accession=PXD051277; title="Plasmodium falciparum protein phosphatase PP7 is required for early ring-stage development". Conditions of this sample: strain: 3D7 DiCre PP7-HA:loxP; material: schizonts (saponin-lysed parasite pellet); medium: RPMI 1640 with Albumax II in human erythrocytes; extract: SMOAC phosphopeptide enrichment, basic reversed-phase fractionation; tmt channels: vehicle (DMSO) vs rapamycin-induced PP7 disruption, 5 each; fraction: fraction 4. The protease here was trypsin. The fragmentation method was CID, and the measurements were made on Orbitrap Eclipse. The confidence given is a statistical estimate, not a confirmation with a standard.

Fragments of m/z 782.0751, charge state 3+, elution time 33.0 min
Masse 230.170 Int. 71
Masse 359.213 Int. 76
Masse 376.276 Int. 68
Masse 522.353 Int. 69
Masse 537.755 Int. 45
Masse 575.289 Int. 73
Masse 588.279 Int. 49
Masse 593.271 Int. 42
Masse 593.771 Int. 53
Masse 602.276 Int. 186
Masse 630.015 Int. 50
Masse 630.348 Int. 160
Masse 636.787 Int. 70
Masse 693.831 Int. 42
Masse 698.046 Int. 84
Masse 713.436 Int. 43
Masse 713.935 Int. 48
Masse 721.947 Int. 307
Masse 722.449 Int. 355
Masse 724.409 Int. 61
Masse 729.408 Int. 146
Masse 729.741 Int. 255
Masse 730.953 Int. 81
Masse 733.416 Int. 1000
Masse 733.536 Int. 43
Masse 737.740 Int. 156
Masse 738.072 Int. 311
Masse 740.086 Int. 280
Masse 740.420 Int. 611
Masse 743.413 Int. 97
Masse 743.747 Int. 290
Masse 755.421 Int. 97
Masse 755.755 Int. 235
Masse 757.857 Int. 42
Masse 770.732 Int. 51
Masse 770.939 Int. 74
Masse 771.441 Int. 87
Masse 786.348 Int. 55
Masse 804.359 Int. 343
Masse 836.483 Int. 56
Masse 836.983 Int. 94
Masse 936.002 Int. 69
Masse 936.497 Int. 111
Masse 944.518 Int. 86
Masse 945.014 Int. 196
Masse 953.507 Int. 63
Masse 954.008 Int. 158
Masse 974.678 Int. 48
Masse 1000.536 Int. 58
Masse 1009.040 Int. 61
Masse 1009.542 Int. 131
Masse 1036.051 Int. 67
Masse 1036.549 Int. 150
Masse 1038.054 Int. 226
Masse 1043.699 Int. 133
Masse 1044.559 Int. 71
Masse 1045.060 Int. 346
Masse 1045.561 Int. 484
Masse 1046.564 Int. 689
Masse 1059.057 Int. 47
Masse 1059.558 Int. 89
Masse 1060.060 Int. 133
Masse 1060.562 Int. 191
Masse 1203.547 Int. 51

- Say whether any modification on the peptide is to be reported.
  Yes: a TMT 6/10/11-plex tag on the N-terminus, phosphorylation on S9, a TMT 6/10/11-plex tag on K12 and a TMT 6/10/11-plex tag on K13.

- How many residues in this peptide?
  It has 13 residues.

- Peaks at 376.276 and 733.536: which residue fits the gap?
  The gap comes to 357.260. The residue that fits is lysine (K) with a TMT 6/10/11-plex tag, residue mass 357.258.

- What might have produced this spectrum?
  [TMT6plex]-ESENDRNES[Phospho]IQK[TMT6plex]K[TMT6plex]
Conf.: secure

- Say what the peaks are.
  376.276 = y1 | 733.536 = y2 | 974.678 = y4 | 770.939 = y8(2+) | 359.213 = b1 | 575.289 = b3 | 804.359 = b5 | 537.755 = b7(2+) | 1203.547 = b8 | 602.276 = b8(2+) | 1043.699 = y5-H3PO4 | 522.353 = y5-H3PO4(2+) | 721.947 = y8-H3PO4(2+) | 836.483 = y10-H3PO4(2+) | 944.518 = y12-H3PO4(2+) | 786.348 = b5-H2O | 593.271 = b8-H2O(2+) | 636.787 = b9-H3PO4(2+) | 230.170 = cleaved tag | 593.771 = b8-H2O(2+) isotope | 722.449 = y8-H3PO4(2+) isotope | 771.441 = y8(2+) isotope | 836.983 = y10-H3PO4(2+) isotope

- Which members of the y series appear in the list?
  y1, y2, y4 and y8.